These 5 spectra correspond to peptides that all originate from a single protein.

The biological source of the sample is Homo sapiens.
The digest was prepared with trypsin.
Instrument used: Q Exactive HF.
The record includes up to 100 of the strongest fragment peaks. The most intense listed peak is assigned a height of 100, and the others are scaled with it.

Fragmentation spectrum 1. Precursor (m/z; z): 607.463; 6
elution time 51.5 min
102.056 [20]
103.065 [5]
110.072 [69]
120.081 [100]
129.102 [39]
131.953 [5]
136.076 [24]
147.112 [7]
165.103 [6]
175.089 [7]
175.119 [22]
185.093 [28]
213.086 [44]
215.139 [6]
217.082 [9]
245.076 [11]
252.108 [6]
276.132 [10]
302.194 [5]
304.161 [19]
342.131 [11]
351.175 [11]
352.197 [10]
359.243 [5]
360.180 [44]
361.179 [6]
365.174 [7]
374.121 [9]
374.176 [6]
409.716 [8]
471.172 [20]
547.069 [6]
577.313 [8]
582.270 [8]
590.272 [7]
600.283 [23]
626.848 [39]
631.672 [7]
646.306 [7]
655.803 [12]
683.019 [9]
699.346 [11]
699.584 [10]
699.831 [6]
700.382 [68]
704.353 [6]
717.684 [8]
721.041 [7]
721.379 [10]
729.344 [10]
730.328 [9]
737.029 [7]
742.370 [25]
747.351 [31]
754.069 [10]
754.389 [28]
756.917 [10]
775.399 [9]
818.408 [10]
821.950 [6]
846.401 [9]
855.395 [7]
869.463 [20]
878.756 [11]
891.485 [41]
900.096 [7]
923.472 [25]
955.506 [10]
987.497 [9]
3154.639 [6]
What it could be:
#1 TIHM[Oxidation]TFVPDEEVGGHQGM[Oxidation]ELFVQRPEFHALR | very strong
Fragment ions:
- 175.119: y1+
- 359.243: y3+
- 869.463: y7+
- 577.313: y9++
- 626.848: y10++
- 700.382: y11++
- 756.917: y12++
- 923.472: y15++
- 987.497: y16++
- 704.353: y17+++
- 742.370: y19+++
- 775.399: y20+++
- 818.408: y21+++
- 215.139: b2+
- 352.197: b3+
- 600.283: b5+
- 747.351: b6+
- 374.176: b6++
- 846.401: b7+
- 754.389: y6-H2O+
- 955.506: y16-CH4SO++
- 582.270: b5-H2O+
- 729.344: b6-H2O+
- 365.174: b6-H2O++
- 185.093: internal-PD-CO
- 213.086: internal-PD
- 217.082: internal-DE-CO
- 245.076: internal-DE
- 252.108: internal-GGH
- 342.131: internal-PDE
- 351.175: internal-VGGH
- 374.121: internal-DEE
- 471.172: internal-PDEE
- 102.056: Imm-E
- 110.072: Imm-H
- 120.081: Imm-F

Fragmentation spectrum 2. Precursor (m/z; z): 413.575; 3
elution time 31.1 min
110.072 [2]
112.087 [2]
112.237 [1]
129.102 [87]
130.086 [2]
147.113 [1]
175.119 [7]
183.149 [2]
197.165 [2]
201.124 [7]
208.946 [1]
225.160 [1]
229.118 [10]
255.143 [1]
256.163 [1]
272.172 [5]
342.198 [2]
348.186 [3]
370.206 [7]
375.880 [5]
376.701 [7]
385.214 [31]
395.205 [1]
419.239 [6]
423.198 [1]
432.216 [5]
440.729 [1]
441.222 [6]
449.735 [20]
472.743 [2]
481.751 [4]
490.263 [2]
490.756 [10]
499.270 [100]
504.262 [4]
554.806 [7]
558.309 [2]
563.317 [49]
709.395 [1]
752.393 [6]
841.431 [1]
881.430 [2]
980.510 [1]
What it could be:
#1 LKVEGHRFPR | very strong
Fragment ions:
- 175.119: y1+
- 272.172: y2+
- 419.239: y3+
- 385.214: y6++
- 449.735: y7++
- 499.270: y8++
- 563.317: y9++
- 375.880: y9+++
- 255.143: y2-NH3+
- 558.309: y4-NH3+
- 348.186: y5-NH3++
- 752.393: y6-NH3+
- 376.701: y6-NH3++
- 881.430: y7-NH3+
- 440.729: y7-H2O++
- 441.222: y7-NH3++
- 980.510: y8-NH3+
- 490.263: y8-H2O++
- 490.756: y8-NH3++
- 554.806: y9-NH3++
- 225.160: b2-NH3+
- 201.124: internal-VE-CO
- 229.118: internal-VE
- 423.198: internal-VEGH
- 110.072: Imm-H
- 112.087: Imm-R-NH3

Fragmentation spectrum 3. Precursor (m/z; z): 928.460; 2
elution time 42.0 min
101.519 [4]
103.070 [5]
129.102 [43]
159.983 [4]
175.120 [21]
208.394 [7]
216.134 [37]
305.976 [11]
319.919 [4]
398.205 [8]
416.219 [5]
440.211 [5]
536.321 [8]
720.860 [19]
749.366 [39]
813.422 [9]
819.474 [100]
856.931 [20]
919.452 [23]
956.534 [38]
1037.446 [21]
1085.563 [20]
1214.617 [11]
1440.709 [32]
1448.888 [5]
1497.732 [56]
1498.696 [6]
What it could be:
#1 [Acetyl]-TSKGPEEEHPSVTLFR | very strong
Fragment ions:
- 175.120: y1+
- 536.321: y4+
- 819.474: y7+
- 956.534: y8+
- 1085.563: y9+
- 1214.617: y10+
- 1440.709: y12+
- 720.860: y12++
- 1497.732: y13+
- 749.366: y13++
- 813.422: y14++
- 856.931: y15++
- 416.219: b4+
- 1037.446: b9+
- 398.205: b4-H2O+
- 919.452: precursor-H2O++
- 216.134: internal-SK

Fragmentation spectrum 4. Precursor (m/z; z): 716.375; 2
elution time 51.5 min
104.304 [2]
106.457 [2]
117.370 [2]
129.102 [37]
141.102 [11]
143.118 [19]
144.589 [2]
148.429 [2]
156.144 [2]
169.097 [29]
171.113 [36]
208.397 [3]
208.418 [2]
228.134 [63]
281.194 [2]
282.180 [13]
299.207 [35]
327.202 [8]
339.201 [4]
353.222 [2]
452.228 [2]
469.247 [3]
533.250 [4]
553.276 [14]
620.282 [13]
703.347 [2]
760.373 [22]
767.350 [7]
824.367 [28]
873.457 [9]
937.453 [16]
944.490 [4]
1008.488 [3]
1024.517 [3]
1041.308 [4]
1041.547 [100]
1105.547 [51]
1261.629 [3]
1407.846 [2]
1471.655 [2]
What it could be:
#1 AVGVPALGFSPM[Oxidation]NR | very strong
Fragment ions:
- 533.250: y4+
- 620.282: y5+
- 767.350: y6+
- 824.367: y7+
- 937.453: y8+
- 1008.488: y9+
- 1105.547: y10+
- 553.276: y10++
- 1261.629: y12+
- 171.113: b2+
- 228.134: b3+
- 327.202: b4+
- 703.347: y6-CH4SO+
- 760.373: y7-CH4SO+
- 873.457: y8-CH4SO+
- 944.490: y9-CH4SO+
- 1041.547: y10-CH4SO+
- 143.118: a2+
- 299.207: a4+
- 141.102: internal-PA-CO
- 169.097: internal-PA
- 282.180: internal-PAL
- 339.201: internal-PALG

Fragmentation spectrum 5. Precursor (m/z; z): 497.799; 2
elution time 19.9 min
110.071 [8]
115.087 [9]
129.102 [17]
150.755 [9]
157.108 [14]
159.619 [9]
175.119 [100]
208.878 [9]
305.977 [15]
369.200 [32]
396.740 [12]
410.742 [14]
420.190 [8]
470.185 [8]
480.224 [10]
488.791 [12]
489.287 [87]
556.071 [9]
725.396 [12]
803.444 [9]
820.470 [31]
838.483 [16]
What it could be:
#1 RLKVEGHR | very strong
Fragment ions:
- 175.119: y1+
- 369.200: y3+
- 725.396: y6+
- 838.483: y7+
- 820.470: b7+
- 410.742: b7++
- 157.108: y1-H2O+
- 480.224: y4-H2O+
- 803.444: b7-NH3+
- 488.791: precursor-H2O++
- 489.287: precursor-NH3++
- 110.071: Imm-H

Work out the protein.
Aminoacylase-1 (ACY1, Q03154).

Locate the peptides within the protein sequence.
TSKGPEEEHPSVTLFR (2-17), RLKVEGHR (127-134), LKVEGHRFPR (128-137), TIHMTFVPDEEVGGHQGMELFVQRPEFHALR (138-168), AVGVPALGFSPMNR (354-367).

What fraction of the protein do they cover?
Coverage 18% (72/408 residues).